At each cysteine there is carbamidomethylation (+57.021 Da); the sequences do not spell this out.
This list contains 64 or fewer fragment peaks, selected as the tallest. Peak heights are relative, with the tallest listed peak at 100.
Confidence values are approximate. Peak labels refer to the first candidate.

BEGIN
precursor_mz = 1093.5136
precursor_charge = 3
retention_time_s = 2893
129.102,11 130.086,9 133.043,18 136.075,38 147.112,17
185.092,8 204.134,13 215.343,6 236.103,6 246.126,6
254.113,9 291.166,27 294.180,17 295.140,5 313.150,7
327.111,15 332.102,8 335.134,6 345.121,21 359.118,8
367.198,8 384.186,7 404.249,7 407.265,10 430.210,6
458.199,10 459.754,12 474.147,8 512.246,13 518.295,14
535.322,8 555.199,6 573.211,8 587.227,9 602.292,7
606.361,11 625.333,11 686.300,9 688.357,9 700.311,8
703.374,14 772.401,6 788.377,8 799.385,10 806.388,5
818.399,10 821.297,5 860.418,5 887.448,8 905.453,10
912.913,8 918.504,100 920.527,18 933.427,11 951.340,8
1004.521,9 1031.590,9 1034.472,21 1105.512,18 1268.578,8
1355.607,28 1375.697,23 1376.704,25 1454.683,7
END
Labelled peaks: 147.112 y1, 204.134 y2, 291.166 y3, 404.249 y4, 518.295 y5, 703.374 y7, 818.399 y8, 933.427 y9, 1034.472 y10, 1105.512 y11, 1268.578 y12, 1355.607 y13, 1454.683 y14, 806.388 b8, 905.453 b9, 1004.521 b10, 129.102 y1-H2O, 130.086 y1-NH3, 430.210 b5-H2O, 602.292 b7-H2O, 788.377 b8-H2O, 887.448 b9-H2O, 335.134 GYGG internal, 359.118 DEN internal, 136.075 imm Y
Sequence: LGYGGATWVVYDENNNAVSYATDDGQNLSGK - 90%
Mods: none | Elemental formula: C142H208N38O52 | Matched intensity: 40% | Bonds covered: 16 of 30 | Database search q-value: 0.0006

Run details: Proteolytic enzyme: trypsin. Fragmentation: HCD; instrument: Q Exactive HF.